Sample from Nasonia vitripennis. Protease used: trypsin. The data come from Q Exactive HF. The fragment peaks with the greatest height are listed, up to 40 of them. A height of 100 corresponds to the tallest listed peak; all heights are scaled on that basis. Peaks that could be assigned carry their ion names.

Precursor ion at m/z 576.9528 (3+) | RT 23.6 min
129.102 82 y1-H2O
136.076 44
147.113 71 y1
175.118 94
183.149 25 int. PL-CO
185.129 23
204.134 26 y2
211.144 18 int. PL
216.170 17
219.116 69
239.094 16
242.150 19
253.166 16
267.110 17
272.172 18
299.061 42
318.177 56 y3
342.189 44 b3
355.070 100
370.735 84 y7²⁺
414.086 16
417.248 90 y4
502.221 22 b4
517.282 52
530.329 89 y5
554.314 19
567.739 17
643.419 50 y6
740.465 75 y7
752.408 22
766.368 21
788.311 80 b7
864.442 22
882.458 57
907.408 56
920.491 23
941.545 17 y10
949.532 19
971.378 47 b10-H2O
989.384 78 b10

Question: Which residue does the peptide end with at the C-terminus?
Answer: Residue: lysine (K).

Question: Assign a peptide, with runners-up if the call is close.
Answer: RGQC(cam)NGDSGGPLIVNGK
ID confidence: confident
Could also be: n/a

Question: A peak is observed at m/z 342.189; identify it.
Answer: The peak at m/z 342.189 is b3: the first 3 residues (RGQ), charge 1+.